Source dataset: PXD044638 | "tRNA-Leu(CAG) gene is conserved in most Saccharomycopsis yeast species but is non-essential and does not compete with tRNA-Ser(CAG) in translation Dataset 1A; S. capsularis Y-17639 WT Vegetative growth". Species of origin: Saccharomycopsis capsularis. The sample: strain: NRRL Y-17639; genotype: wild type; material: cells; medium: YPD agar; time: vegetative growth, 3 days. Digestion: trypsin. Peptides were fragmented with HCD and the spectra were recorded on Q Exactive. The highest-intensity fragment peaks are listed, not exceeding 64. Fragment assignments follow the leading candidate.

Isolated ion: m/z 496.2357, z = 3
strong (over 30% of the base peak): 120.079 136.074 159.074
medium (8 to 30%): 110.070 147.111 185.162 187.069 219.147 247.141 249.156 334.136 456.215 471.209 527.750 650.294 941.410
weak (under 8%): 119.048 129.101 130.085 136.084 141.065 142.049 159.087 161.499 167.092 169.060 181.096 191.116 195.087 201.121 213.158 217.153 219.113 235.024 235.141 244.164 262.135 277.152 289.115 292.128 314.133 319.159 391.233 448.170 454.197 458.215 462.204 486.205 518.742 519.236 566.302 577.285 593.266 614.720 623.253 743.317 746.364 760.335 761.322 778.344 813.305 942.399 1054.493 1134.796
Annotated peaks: 110.070 (imm. H), 120.079 (imm. F), 129.101 (y1-H2O), 130.085 (y1-NH3), 136.074 (imm. Y), 147.111 (y1), 159.074 (a2), 167.092 (internal-GH-CO), 169.060 (b2-H2O), 185.162 (internal-VI-CO), 187.069 (b2), 195.087 (internal-GH), 213.158 (internal-VI), 219.147 (internal-FV-CO), 247.141 (internal-FV), 249.156 (internal-IY-CO), 262.135 (y2), 277.152 (internal-IY), 292.128 (internal-YQ), 319.159 (y3), 334.136 (b3), 456.215 (y4), 462.204 (y8-H2O++), 471.209 (y8++), 486.205 (internal-YQGH), 518.742 (y9-H2O++), 519.236 (y9-NH3++), 527.750 (y9++), 577.285 (y10++), 593.266 (y5), 650.294 (y6), 760.335 (y7-H2O), 761.322 (y7-NH3), 778.344 (y7), 941.410 (y8), 1054.493 (y9)
Top hit: DAFVIYQGHHGDK
Confidence: 90%
Next best: none in contention
Elemental formula: C67H95N19O20 | Error: -9.9 ppm | Matched intensity: 82% | Protein match: NADH-ubiquinone oxidoreductase 78 kDa subunit, mitochondrial (DASC09_024410, A0AAV5QKI3) | Location: 562-574 | Measured neutral mass: 1485.685 Da